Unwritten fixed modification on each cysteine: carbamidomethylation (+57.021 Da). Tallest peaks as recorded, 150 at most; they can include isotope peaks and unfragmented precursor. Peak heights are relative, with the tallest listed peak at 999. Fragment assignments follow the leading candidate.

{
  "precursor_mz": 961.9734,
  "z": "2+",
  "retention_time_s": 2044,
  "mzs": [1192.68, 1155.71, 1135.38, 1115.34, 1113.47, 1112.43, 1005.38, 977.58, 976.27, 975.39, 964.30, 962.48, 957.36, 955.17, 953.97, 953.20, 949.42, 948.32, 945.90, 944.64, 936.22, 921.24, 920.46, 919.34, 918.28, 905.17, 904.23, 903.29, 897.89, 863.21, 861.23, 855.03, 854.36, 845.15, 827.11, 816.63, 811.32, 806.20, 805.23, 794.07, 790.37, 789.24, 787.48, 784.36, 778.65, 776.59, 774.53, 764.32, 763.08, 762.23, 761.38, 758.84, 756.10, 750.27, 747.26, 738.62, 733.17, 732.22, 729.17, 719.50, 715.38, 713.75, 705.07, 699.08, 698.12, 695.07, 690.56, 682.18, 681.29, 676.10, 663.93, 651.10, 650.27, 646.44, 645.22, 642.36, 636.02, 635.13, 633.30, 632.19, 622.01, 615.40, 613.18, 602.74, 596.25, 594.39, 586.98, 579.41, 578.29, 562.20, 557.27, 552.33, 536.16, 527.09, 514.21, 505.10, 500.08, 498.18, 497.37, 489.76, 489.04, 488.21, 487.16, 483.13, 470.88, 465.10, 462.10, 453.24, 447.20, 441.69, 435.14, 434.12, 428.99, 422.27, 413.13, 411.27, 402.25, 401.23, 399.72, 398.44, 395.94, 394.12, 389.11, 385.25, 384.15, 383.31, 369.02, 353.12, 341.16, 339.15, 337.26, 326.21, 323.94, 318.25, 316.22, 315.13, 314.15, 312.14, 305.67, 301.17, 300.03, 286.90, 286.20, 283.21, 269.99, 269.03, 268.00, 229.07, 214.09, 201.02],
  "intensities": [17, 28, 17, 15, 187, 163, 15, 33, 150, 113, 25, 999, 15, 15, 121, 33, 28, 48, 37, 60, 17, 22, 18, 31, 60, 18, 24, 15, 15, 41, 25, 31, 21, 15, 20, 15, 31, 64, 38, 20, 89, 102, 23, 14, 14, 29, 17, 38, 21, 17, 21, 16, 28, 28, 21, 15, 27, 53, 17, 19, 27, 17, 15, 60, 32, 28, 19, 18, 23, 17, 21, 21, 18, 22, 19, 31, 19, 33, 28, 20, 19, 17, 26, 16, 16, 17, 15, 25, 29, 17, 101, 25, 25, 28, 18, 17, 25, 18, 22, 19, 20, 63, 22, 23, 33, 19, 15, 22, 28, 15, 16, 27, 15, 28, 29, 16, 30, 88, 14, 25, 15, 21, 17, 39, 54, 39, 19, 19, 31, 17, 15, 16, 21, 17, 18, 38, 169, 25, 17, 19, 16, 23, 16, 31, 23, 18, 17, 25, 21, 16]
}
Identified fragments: [(314.15, "b3"), (1112.43, "y10"), (975.39, "y9"), (789.24, "y7"), (401.23, "y3"), (488.21, "y4"), (699.08, "y13 2+"), (918.28, "y8"), (732.22, "y6"), (948.32, "b9"), (635.13, "y5"), (919.34, "y8 13C"), (811.32, "b8"), (402.25, "y3 13C"), (413.13, "b4"), (527.09, "b5"), (949.42, "b9 13C"), (733.17, "y6 13C"), (681.29, "b7-NH3"), (489.04, "y4 13C"), (903.29, "y17-H2O 2+"), (1005.38, "b10")]
Match: VVDVNNGLHGEGPFSPER
Confidence: near certain, 99%
Next best: none found
Modifications: none; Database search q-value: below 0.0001; Source protein: Probable butyrate kinase (buk, P54532); Protein positions: 203-220; Organism: Bacillus subtilis

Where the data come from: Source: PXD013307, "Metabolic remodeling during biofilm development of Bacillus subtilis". Derived from Bacillus subtilis subsp. subtilis NCIB 3610 = ATCC 6051 = DSM 10. The digestion used trypsin. Tandem mass spectra were obtained by HCD. Expect fragment mass errors of up to 0.5 m/z.